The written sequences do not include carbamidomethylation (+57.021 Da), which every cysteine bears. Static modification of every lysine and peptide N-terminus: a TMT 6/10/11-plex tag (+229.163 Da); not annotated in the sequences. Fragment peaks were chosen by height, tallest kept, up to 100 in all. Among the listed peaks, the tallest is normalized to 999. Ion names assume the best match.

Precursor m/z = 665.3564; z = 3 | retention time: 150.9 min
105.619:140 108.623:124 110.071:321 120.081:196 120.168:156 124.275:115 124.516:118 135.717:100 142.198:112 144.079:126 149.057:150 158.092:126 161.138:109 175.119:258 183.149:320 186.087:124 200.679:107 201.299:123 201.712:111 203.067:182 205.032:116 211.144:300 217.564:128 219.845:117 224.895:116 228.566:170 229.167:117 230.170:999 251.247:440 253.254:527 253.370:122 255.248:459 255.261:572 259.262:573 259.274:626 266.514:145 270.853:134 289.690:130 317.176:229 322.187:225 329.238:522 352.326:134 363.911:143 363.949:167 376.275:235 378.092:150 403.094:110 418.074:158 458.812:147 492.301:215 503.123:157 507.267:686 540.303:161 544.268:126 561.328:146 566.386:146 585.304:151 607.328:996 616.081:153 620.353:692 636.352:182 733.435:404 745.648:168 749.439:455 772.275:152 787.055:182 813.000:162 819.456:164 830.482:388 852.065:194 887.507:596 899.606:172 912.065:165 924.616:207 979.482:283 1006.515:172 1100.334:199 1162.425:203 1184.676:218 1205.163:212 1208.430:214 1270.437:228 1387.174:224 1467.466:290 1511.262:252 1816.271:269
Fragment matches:
immonium F 120.08
y1-NH3+ 158.09
y1+ 175.12
cleaved tag 230.17
y2+ 322.19
b1+ 329.24
b2+ 492.30
y4+ 507.27
b3+ 607.33
y5+ 620.35
y6+ 733.44
y7+ 830.48
y8+ 887.51
Proposed peptide: VYDGISDQGPLLANFR (0.99)
Molecular formula: C87[13C]4H141N22[15N]O27; Precursor mass error: +0.1 ppm; Bonds covered: 10 of 15; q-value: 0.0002; Protein's organism: Mytilus galloprovincialis; Precursor neutral mass: 1993.047 Da; Residues whose order the peaks leave open: G4-Q8, A13-N14

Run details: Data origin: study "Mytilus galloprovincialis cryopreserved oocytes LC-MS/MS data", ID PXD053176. Derived from Mytilus galloprovincialis. The sample: material: oocytes; multiplexed conditions: seawater control, DMSO 1.5 M, ethylene glycol 1.5 M, each cryoprotectant with flash freezing or monitored slow freezing; fraction: 5. Digestion protease: trypsin. Instrument = LTQ Orbitrap Elite.